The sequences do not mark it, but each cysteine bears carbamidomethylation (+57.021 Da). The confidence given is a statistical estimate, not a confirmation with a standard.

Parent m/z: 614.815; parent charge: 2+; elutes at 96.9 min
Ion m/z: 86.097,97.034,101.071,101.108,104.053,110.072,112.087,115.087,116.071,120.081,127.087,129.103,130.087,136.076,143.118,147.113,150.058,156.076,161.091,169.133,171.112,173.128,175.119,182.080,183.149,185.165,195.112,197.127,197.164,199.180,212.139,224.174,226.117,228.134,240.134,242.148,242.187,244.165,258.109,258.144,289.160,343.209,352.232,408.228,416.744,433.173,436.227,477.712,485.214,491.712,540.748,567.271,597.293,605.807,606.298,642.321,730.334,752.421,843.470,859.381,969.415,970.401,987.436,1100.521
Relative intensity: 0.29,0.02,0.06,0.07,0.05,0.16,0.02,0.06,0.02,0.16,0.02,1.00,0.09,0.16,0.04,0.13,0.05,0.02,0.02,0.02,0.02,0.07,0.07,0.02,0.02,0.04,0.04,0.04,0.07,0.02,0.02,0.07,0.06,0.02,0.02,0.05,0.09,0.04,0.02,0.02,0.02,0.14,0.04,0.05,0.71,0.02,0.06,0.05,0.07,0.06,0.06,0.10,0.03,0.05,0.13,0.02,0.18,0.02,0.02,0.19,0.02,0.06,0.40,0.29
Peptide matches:
- KLQEYMFNR 99%
Mods: none
Formula: C55H85N15O15S
Calculated monoisotopic mass: 1227.6070 Da
Share of listed intensity explained: 45%
Backbone bonds with an ion: 8 of 8
Taxon: Homo sapiens
Stretches of unproven order: none
Fragment assignments:
* 86.097 = L/I immonium
* 101.071 = Q immonium
* 101.108 = a1
* 104.053 = M immonium
* 112.087 = R-17 immonium
* 120.081 = F immonium
* 136.076 = Y immonium
* 175.119 = y1
* 224.174 = b2-18
* 242.148 = int LQ
* 242.187 = b2
* 258.109 = int QE
* 289.160 = y2
* 352.232 = b3-18
* 436.227 = y3
* 485.214 = y7-18(2+)
* 567.271 = y4
* 605.807 = precursor-18(2+)
* 606.298 = precursor-17(2+)
* 730.334 = y5
* 859.381 = y6
* 969.415 = y7-18
* 970.401 = y7-17
* 987.436 = y7
* 1100.521 = y8

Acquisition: The sample comes from Homo sapiens. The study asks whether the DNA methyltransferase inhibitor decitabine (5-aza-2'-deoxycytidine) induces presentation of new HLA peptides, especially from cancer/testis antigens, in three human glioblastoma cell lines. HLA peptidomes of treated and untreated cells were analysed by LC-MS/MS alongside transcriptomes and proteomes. Sample details: material: glioblastoma cell line cells. For these spectra the fragmentation method was HCD.